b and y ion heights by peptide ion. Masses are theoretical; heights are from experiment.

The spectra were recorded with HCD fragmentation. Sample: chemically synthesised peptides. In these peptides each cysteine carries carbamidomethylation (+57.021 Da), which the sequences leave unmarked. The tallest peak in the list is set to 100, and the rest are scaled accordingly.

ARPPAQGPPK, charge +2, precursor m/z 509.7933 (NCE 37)
147.11 -> I=22 (y1)
228.15 -> I=30 (b2)
244.17 -> I=31 (y2)
339.69 -> I=26 (b7^2)
341.22 -> I=37 (y3)
388.21 -> I=23 (b8^2)
493.29 -> I=21 (b5)
678.37 -> I=100 (b7)
791.44 -> I=26 (y8)

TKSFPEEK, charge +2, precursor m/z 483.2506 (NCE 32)
147.11 -> I=20 (y1)
230.15 -> I=23 (b2)
276.16 -> I=17 (y2)
317.18 -> I=5 (b3)
432.73 -> I=7 (y7^2)
502.25 -> I=68 (y4)
649.32 -> I=14 (y5)
736.35 -> I=100 (y6)

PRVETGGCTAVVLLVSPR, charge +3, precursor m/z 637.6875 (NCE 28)
175.12 -> I=14 (y1)
272.17 -> I=21 (y2)
286.18 -> I=14 (y5^2)
353.23 -> I=5 (b3)
359.20 -> I=46 (y3)
392.26 -> I=5 (y7^2)
429.20 -> I=9 (b8^2)
458.27 -> I=94 (y4)
479.72 -> I=11 (b9^2)
515.24 -> I=72 (b10^2)
564.78 -> I=83 (b11^2)
571.36 -> I=90 (y5)
614.31 -> I=60 (b12^2)
640.34 -> I=12 (b6)
670.85 -> I=30 (b13^2)
684.44 -> I=100 (y6)
697.36 -> I=6 (b7)
727.40 -> I=16 (b14^2)
783.51 -> I=75 (y7)
882.58 -> I=36 (y8)
1029.48 -> I=30 (b10)
1128.55 -> I=27 (b11)
1227.61 -> I=12 (b12)

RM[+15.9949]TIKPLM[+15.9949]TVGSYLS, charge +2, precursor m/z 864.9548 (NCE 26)
219.13 -> I=5 (y2)
518.28 -> I=37 (b4)
552.80 -> I=7 (b9^2)
602.33 -> I=37 (b10^2)
606.32 -> I=5 (y11^2)
625.32 -> I=5 (y6)
630.84 -> I=7 (b11^2)
646.37 -> I=56 (b5)
674.36 -> I=16 (b12^2)
755.89 -> I=51 (b13^2)
812.43 -> I=100 (b14^2)
1003.54 -> I=6 (b8)
1083.54 -> I=25 (y10)

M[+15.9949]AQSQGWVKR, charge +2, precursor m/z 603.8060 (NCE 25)
175.12 -> I=37 (y1)
219.08 -> I=36 (b2)
303.21 -> I=29 (y2)
347.14 -> I=54 (b3)
402.28 -> I=23 (y3)
434.17 -> I=12 (b4)
494.77 -> I=49 (y8^2)
516.75 -> I=4 (b9^2)
530.29 -> I=7 (y9^2)
562.23 -> I=13 (b5)
588.36 -> I=10 (y4)
619.25 -> I=4 (b6)
645.38 -> I=52 (y5)
773.44 -> I=32 (y6)
805.33 -> I=12 (b7)
860.47 -> I=100 (y7)
904.40 -> I=21 (b8)
988.53 -> I=52 (y8)
1032.49 -> I=6 (b9)
1059.57 -> I=9 (y9)

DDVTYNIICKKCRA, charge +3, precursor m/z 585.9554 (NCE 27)
231.06 -> I=17 (b2)
246.16 -> I=1 (y2)
330.13 -> I=9 (b3)
331.69 -> I=1 (y5^2)
406.19 -> I=2 (y3)
411.71 -> I=2 (y6^2)
431.18 -> I=6 (b4)
468.25 -> I=4 (y7^2)
524.79 -> I=4 (y8^2)
534.28 -> I=2 (y4)
581.81 -> I=19 (y9^2)
594.24 -> I=1 (b5)
662.38 -> I=1 (y5)
663.34 -> I=42 (y10^2)
713.87 -> I=100 (y11^2)
763.40 -> I=25 (y12^2)
820.92 -> I=1 (y13^2)
822.41 -> I=3 (y6)
935.49 -> I=3 (y7)
1048.58 -> I=1 (y8)
1162.62 -> I=1 (y9)

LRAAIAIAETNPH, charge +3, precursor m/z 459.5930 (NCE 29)
156.08 -> I=19 (y1)
184.09 -> I=1 (y3^2)
206.64 -> I=1 (b4^2)
234.61 -> I=1 (y4^2)
253.13 -> I=74 (y2)
263.18 -> I=1 (b5^2)
270.19 -> I=1 (b2)
298.70 -> I=7 (b6^2)
299.14 -> I=1 (y5^2)
334.65 -> I=3 (y6^2)
355.24 -> I=3 (b7^2)
367.17 -> I=6 (y3)
390.76 -> I=1 (b8^2)
391.20 -> I=2 (y7^2)
412.27 -> I=9 (b4)
468.22 -> I=24 (y4)
505.80 -> I=1 (b10^2)
525.35 -> I=20 (b5)
596.39 -> I=100 (b6)
597.26 -> I=21 (y5)
668.30 -> I=34 (y6)
709.47 -> I=22 (b7)
780.51 -> I=4 (b8)
781.38 -> I=3 (y7)
852.42 -> I=1 (y8)
909.55 -> I=1 (b9)

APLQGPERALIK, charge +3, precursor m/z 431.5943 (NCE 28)
147.11 -> I=19 (y1)
169.10 -> I=20 (b2)
260.20 -> I=6 (y2)
282.18 -> I=4 (b3)
300.71 -> I=2 (y5^2)
373.28 -> I=1 (y3)
410.24 -> I=4 (b4)
413.76 -> I=4 (y7^2)
425.23 -> I=6 (b8^2)
442.27 -> I=39 (y8^2)
444.32 -> I=1 (y4)
460.75 -> I=4 (b9^2)
467.26 -> I=1 (b5)
506.30 -> I=62 (y9^2)
517.29 -> I=6 (b10^2)
562.84 -> I=100 (y10^2)
573.84 -> I=1 (b11^2)
600.42 -> I=1 (y5)
611.37 -> I=54 (y11^2)
693.36 -> I=1 (b7)
826.51 -> I=2 (y7)
849.46 -> I=1 (b8)
883.54 -> I=11 (y8)
920.49 -> I=1 (b9)
1011.59 -> I=2 (y9)
1033.58 -> I=2 (b10)

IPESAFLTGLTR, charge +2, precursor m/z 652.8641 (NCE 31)
175.12 -> I=3 (y1)
211.14 -> I=9 (b2)
276.17 -> I=2 (y2)
330.71 -> I=1 (y6^2)
340.19 -> I=6 (b3)
389.25 -> I=1 (y3)
404.24 -> I=1 (y7^2)
427.22 -> I=3 (b4)
446.27 -> I=12 (y4)
498.26 -> I=3 (b5)
547.32 -> I=26 (y5)
547.80 -> I=1 (y10^2)
596.32 -> I=100 (y11^2)
645.32 -> I=5 (b6)
660.40 -> I=28 (y6)
758.41 -> I=1 (b7)
807.47 -> I=37 (y7)
878.51 -> I=19 (y8)
916.48 -> I=1 (b9)
965.54 -> I=60 (y9)
1029.56 -> I=1 (b10)
1094.58 -> I=37 (y10)
1191.64 -> I=15 (y11)

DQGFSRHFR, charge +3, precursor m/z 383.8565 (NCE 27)
175.12 -> I=6 (y1)
230.13 -> I=1 (y3^2)
244.09 -> I=7 (b2)
301.11 -> I=1 (b3)
308.18 -> I=2 (y4^2)
322.19 -> I=4 (y2)
346.16 -> I=1 (b6^2)
351.69 -> I=17 (y5^2)
425.23 -> I=12 (y6^2)
453.74 -> I=100 (y7^2)
459.25 -> I=4 (y3)
517.77 -> I=3 (y8^2)
702.38 -> I=1 (y5)